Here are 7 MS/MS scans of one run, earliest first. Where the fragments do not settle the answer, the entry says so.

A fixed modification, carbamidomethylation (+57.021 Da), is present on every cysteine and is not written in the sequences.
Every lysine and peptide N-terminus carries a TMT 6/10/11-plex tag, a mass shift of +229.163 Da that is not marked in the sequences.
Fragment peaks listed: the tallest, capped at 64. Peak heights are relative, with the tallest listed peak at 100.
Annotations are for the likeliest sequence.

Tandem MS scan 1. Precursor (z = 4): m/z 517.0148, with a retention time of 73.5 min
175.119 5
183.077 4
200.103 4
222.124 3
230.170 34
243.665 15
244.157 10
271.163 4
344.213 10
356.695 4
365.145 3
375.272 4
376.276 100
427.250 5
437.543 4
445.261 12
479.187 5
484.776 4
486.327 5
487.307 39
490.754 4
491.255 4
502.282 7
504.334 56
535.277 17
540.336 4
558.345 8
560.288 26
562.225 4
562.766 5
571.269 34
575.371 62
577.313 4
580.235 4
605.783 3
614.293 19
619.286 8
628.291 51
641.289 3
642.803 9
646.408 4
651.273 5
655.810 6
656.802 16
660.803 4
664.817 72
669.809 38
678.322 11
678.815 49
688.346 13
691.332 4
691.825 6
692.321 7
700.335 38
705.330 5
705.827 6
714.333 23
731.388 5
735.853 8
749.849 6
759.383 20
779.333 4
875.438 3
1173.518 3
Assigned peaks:
y1 +K	376.28
y2 +Q	504.33
y3 +A	575.37
y4 +A	646.41
b1 +N	344.21
b2 +T	445.26
b3 +D	560.29
b4 +Q	688.35
b5 +A	759.38
y2-18	486.33
y2-17	487.31
y2-17^2+	244.16
y3-17	558.35
b2-18	427.25
a5	731.39
whole tag	230.17
First choice: NTDQATMPDNTAAQK at M+1
Match confidence: 80%
Alternatives: NTDQATMPDN(deam)TAAQK [20%]

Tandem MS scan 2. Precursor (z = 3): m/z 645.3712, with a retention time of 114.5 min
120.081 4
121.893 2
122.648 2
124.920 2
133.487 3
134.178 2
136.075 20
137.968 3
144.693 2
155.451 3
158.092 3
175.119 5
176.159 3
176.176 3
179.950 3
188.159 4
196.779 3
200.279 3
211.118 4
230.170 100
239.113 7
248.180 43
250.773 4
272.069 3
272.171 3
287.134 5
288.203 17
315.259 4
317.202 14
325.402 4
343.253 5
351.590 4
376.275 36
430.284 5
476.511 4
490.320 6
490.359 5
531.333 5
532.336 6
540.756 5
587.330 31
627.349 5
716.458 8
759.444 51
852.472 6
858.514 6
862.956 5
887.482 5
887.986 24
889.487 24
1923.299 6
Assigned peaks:
y1 +K	376.28
y2 +N	490.32
y8^2+	587.33
b1 +S	317.20
b2 +L	430.28
b3 +T	531.33
b5 +LD	759.44
b6 +V	858.51
whole tag	230.17
b3 iso1	532.34
First choice: SLTLDVQGRENNK at M+2
Match confidence: 99%
PTMs: only the fixed ones | Bond coverage: 7 of 12

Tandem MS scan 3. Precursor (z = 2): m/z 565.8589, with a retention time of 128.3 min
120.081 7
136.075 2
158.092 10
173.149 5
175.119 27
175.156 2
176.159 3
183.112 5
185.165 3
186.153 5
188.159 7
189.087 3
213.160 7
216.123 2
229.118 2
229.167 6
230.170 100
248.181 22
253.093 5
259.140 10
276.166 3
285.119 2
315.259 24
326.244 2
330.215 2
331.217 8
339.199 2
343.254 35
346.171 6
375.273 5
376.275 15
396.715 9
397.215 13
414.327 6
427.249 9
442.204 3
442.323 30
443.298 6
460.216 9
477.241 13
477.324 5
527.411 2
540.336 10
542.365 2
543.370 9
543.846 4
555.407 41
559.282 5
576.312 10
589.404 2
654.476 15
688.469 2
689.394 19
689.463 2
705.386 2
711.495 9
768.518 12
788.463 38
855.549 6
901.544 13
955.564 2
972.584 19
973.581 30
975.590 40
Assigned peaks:
y1 +R	175.12
y2 +T	276.17
y5 +GGS	477.24
y6 +V	576.31
y7 +L	689.39
y8 +V	788.46
b1 +I	343.25
b2 +V	442.32
b3 +L	555.41
b4 +V	654.48
b5 +G	711.50
b6 +G	768.52
b7 +S	855.55
y1-17	158.09
y2-17	259.14
y3-17	346.17
y5-17	460.22
y6-17	559.28
a1	315.26
a2	414.33
a3	527.41
VL-28 internal	185.17
ST internal	189.09
VL internal	213.16
whole tag	230.17
First choice: IVLVGGSTR
Match confidence: 50%
Alternatives: LVLVGGSTR [50%]

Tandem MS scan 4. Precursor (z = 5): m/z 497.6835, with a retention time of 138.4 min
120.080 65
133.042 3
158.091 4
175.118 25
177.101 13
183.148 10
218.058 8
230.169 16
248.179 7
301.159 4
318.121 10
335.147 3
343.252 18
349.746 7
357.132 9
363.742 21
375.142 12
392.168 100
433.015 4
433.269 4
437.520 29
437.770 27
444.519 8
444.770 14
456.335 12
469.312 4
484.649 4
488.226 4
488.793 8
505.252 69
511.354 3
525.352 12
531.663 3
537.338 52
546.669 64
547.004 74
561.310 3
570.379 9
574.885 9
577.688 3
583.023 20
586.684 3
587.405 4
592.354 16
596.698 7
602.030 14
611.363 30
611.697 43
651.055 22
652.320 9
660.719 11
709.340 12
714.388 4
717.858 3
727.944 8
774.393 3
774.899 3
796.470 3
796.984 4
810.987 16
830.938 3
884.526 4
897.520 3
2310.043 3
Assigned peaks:
y1 +R	175.12
y2 +C	335.15
y3 +G	392.17
y4 +I	505.25
y5 +F	652.32
y6 +G	709.34
y8^2+ +EH	488.23
y12^2+	717.86
y13^2+ +I	774.39
y14^2+ +I	830.94
y18^3+	714.39
b1 +L	343.25
b2 +I	456.34
b3 +N	570.38
b4^2+ +R	363.74
b7^2+ +PII	525.35
b8^2+ +V	574.89
b10^3+ +FR	484.65
b12^3+ +GE	546.67
b13^3+ +H	592.35
b14^3+ +G	611.36
y1-17	158.09
y2-17	318.12
y3-17	375.14
b12-17^2+	810.99
GC internal	218.06
immonium F	120.08
immonium C(cam)	133.04
whole tag	230.17
b12^3+ iso1	547.00
b14^3+ iso1	611.70
y13^2+ iso1	774.90
First choice: LINRPIIVFRGEHGFIGCR at M+1
Match confidence: 90%
PTMs: only the fixed ones | Bond coverage: 17 of 18

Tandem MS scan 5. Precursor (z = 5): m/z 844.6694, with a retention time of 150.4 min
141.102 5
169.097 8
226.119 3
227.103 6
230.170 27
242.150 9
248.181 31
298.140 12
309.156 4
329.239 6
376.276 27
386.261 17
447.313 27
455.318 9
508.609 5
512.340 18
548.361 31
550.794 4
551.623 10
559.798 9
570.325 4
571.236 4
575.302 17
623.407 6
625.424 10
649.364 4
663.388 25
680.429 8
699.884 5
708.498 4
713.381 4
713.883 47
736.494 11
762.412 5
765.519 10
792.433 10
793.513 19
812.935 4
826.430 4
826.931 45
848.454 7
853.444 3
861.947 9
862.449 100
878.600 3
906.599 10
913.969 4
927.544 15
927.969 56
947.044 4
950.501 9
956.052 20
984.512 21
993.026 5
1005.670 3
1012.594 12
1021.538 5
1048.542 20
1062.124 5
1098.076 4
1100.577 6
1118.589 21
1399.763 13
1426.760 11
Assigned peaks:
y1 +K	376.28
y2 +A	447.31
y3 +T	548.36
y4 +D	663.39
y5 +E	792.43
y7 +GT	950.50
y8 +A	1021.54
y9 +P	1118.59
y9^2+	559.80
y12 +PAL	1399.76
y14^2+ +PK	927.54
y15^2+ +G	956.05
y16^2+ +L	1012.59
y17^2+ +V	1062.12
y9-18	1100.58
y9-18^2+	550.79
y15-18^2+	947.04
PAG internal	226.12
PEA internal	298.14
GPK internal	512.34
PAGTED internal	571.24
PKPA internal	623.41
LGPK internal	625.42
PKPAL internal	736.49
whole tag	230.17
First choice: ARVHVSEEGTEPEAMLQVLGPKPALPAGTEDTAK at M+3
Match confidence: 90%
PTMs: only the fixed ones | Bond coverage: 13 of 33

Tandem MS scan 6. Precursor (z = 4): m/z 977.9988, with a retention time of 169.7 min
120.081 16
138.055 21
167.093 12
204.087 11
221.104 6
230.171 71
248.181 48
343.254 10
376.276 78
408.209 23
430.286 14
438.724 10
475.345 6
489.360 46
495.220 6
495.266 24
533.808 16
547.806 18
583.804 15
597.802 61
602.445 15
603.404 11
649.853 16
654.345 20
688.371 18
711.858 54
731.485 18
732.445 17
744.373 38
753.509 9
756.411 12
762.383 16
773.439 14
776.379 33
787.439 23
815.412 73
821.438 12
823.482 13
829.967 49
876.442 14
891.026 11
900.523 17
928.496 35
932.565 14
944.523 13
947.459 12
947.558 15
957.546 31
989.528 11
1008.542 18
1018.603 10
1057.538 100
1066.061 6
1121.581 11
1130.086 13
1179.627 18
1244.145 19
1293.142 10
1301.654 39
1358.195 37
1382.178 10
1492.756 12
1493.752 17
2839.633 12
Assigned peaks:
y1 +K	376.28
y2 +L	489.36
y3 +I	602.45
y4 +E	731.49
y6 +SE	947.56
y7 +A	1018.60
y12^2+	829.97
y15^2+ +EID	1008.54
y16^2+ +N(deam)	1066.06
y17^2+ +Q	1130.09
y18^2+ +V	1179.63
y19^2+ +E	1244.15
y20^2+ +D	1301.65
y21^2+ +I	1358.20
b4	744.37
b5 +A	815.41
b6 +I	928.50
b7 +E	1057.54
b8^2+ +H	597.80
b9^2+ +I	654.35
b10^2+ +D	711.86
b11^2+ +E	776.38
b14^2+ +VQN(deam)	947.46
b21^2+	1382.18
y17-17^2+	1121.58
y20-17^2+	1293.14
EHID internal	495.22
whole tag	230.17
First choice: EQQEAIEHIDEVQN(deam)EIDRLNEQASEEILK
Match confidence: 95%
PTMs: deamidation on N14 | Bond coverage: 19 of 28

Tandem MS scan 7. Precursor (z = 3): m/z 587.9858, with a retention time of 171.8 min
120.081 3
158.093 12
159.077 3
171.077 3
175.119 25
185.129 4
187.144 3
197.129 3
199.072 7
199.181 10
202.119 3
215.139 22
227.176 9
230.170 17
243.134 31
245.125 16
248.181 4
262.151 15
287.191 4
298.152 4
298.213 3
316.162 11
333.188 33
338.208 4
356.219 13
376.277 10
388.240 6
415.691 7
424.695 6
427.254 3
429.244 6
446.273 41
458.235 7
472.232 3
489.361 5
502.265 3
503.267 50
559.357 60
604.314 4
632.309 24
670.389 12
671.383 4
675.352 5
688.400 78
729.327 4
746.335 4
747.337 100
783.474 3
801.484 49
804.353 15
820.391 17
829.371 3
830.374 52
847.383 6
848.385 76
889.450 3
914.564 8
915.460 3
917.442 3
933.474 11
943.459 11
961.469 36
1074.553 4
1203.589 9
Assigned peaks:
y1 +R	175.12
y2 +S	262.15
y3 +A	333.19
y4 +L	446.27
y5 +I	559.36
y6 +E	688.40
y7 +I	801.48
y8 +L	914.56
b1 +G	287.19
b2 +T	388.24
b3 +D	503.27
b4 +E	632.31
b5 +D	747.34
b6 +T	848.39
b7 +L	961.47
b8 +I	1074.55
b9 +E	1203.59
y1-17	158.09
y2-17	245.13
y3-17	316.16
y4-17	429.24
y6-18	670.39
y7-18	783.47
b5-18	729.33
b6-18	830.37
b7-18	943.46
a4	604.31
a6	820.39
a7	933.47
AS internal	159.08
LA internal	185.13
TL-28 internal	187.14
TL-18 internal	197.13
LI-28 internal	199.18
TL internal	215.14
LI internal	227.18
IE internal	243.13
ILA internal	298.21
LIE-18 internal	338.21
LIE internal	356.22
EILA internal	427.25
whole tag	230.17
First choice: GTDEDTLIEILASR
Match confidence: 99%
PTMs: only the fixed ones | Bond coverage: 13 of 13

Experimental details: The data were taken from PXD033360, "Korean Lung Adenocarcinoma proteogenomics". The sample was prepared from Homo sapiens. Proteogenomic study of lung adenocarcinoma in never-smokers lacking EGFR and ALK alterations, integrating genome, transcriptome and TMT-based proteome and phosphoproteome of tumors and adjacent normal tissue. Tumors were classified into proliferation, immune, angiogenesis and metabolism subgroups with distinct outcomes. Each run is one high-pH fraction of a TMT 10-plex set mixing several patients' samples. Sample details: material: lung tissue; clinical group: never-smoker lung adenocarcinoma without EGFR or ALK alteration; extract: tryptic peptides, high-pH reversed-phase fraction, global proteome; fraction: 24. The sample was digested using trypsin. Instrument = Q Exactive; fragmentation = HCD.